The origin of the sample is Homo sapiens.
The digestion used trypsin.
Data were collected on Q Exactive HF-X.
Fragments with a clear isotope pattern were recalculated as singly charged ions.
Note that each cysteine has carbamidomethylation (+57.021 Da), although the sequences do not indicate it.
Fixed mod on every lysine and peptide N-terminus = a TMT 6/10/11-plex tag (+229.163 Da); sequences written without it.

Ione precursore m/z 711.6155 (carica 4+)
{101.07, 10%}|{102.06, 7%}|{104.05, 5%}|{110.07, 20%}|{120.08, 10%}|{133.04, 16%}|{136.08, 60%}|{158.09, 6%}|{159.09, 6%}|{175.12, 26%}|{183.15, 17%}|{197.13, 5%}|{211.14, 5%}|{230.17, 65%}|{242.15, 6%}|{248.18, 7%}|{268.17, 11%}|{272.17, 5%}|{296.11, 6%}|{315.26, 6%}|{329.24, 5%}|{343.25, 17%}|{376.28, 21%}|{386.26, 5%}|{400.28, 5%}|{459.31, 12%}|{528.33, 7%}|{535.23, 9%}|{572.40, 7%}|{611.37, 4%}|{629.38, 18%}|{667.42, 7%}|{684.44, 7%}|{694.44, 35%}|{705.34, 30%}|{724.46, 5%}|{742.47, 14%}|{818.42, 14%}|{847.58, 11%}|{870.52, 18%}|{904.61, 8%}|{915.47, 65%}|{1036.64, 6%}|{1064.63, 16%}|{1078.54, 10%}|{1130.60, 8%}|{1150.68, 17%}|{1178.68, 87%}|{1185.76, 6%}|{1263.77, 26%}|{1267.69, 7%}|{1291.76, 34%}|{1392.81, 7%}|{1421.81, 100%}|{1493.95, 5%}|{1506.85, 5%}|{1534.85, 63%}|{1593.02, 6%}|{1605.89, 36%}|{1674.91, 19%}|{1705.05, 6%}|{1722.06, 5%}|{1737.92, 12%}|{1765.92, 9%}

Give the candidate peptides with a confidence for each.
IFKGCNIENACYPLGICAER
Probability correct: 99%
Not ruled out: none

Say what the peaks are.
102.06 Imm-E, 120.08 Imm-F, 133.04 Imm-C(cam), 136.08 Imm-Y, 158.09 y1-NH3, 175.12 y1, 183.15 internal-PL-CO, 211.14 internal-PL, 230.17 whole tag, 268.17 internal-PLG, 315.26 a1, 343.25 b1, 535.23 y4, 705.34 y6, 818.42 y7, 847.58 b3, 904.61 b4, 915.47 y8, 1036.64 a5, 1064.63 b5, 1078.54 y9, 1150.68 a6, 1178.68 b6, 1263.77 a7, 1291.76 b7, 1506.85 a9, 1534.85 b9, 1605.89 b10, 1737.92 a11, 1765.92 b11

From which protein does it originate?
Cytidine deaminase (CDA, P32320), residues 49 to 68.